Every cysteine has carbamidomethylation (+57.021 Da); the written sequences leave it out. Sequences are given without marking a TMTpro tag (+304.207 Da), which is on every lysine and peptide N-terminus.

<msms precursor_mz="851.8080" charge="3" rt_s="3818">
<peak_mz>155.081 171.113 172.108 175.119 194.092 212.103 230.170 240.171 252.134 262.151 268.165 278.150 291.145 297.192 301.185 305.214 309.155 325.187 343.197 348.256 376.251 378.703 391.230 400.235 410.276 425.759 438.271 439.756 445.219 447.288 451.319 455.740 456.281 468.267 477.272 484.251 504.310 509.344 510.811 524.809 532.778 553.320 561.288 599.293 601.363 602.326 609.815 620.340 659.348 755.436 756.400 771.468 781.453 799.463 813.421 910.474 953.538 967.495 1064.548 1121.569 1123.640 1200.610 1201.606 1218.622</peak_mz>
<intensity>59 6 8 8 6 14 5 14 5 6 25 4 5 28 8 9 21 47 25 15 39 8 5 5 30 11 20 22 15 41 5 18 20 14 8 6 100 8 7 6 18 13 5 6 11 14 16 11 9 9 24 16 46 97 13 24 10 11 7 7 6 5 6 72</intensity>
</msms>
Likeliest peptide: AAGPPTPGLGLVPGPGPGPGPGSVSR (99%)
Modified residues: only the fixed ones
Elemental formula: C108[13C]7H186N30[15N]2O33
Calculated mass: 2552.4036 Da
Precursor mass error: -0.5 ppm
Backbone bonds with an ion: 18 of 25
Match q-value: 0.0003
Protein match: Protein bassoon (Bsn, O88778)
Taxon: Rattus norvegicus
Fragment assignments: 504.31 = b3, 799.46 = b6, 1218.62 = y14, 155.08 = GP internal, 325.19 = PGLG internal, 781.45 = b6-H2O, 447.29 = b2, 376.25 = b1, 268.17 = PGL internal, 756.40 = y8, 910.47 = y10, 309.16 = PGPG internal, 438.27 = PGLGL internal, 532.78 = y12++, 455.74 = y10++, 771.47 = a6, 609.82 = y14++, 348.26 = a1, 602.33 = y6, 212.10 = GPG internal, 813.42 = y9, 601.36 = b4, 967.50 = y11, 953.54 = b8, 659.35 = y7, 305.21 = whole tag, 172.11 = y3-H2O++, 378.70 = y8++, 175.12 = y1, 1121.57 = y13, 1064.55 = y12, 1123.64 = b10, 171.11 = GL internal, 262.15 = y2, 1201.61 = y14-NH3, 484.25 = y11++, 252.13 = GPP internal, 561.29 = y13++, 1200.61 = y14-H2O

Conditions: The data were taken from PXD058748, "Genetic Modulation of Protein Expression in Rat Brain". Organism(s): Rattus norvegicus. The sample: material: whole brain. Cleaved with trypsin. Spectra from Orbitrap Fusion, fragmentation method HCD.